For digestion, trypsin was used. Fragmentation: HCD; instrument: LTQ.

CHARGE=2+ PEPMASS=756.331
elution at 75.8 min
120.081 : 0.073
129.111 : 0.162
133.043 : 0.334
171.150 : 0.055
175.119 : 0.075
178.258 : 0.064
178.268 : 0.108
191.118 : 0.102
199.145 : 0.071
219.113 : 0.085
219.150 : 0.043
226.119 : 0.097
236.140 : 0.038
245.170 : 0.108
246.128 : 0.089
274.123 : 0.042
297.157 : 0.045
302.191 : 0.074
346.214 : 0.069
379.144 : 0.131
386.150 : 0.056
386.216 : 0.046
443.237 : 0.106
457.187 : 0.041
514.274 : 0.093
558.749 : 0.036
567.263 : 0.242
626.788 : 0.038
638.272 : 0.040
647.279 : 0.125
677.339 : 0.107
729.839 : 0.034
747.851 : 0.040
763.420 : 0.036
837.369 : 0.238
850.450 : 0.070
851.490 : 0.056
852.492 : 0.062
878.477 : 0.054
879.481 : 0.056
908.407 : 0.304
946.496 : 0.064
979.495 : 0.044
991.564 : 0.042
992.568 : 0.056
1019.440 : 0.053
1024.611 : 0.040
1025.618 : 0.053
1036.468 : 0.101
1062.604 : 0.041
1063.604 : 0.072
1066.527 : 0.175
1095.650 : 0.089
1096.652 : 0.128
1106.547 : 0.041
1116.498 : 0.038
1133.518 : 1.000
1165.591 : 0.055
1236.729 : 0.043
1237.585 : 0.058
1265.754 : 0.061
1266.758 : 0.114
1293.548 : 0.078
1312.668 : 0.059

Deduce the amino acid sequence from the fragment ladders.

With a charge of 2+, the precursor at m/z 756.331 amounts to 1510.647 Da as a neutral molecule.

Reading from the C-terminal end, the y series starts at water plus a proton (19.018):
y1 175.119: +156.101 = R
y? 386.216: +211.097 = maybe N + P; order not shown
y? 443.237: +57.021 = G
y? 514.274: +71.037 = A
y? 677.339: +163.065 = Y
y? 837.369: +160.030 = C(+57.02)
y? 908.407: +71.038 = A
y? 1036.468: +128.061 = Q
y? 1133.518: +97.050 = P
y? 1293.548: +160.030 = C(+57.02)
Whole peptide (MH+) minus the last y ion: 218.11 = maybe A + F; order not shown

From the N-terminus, the b series, with one proton (1.007) as its origin:
b2 219.113: +218.106 = maybe A + F; order not shown
b3 379.144: +160.031 = C(+57.02)

Together the steps give <gap 218.106>C[+57.0215]PQAC[+57.0215]YAG<gap 211.097>R, with each open stretch written as its mass.

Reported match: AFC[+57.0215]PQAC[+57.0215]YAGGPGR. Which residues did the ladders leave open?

218.106 = AF (calculated 218.106)
211.097 = GPG (calculated 211.096)
Its calculated mass is 1510.645 Da, and the precursor gives 1510.647.

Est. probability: 0.99
Assignments:
120.081	imm. F
133.043	imm. C(cam)
175.119	y1
191.118	a2
219.113	b2
226.119	int(PQ)
297.157	int(PQA)
379.144	b3
386.150	int(C[+57.0215]PQ)
386.216	y4
443.237	y5
457.187	int(C[+57.0215]PQA)
514.274	y6
558.749	y11-NH3(2+)
567.263	y11(2+)
647.279	y12(2+)
677.339	y7
837.369	y8
908.407	y9
1019.440	y10-NH3
1036.468	y10
1116.498	y11-NH3
1133.518	y11
1293.548	y12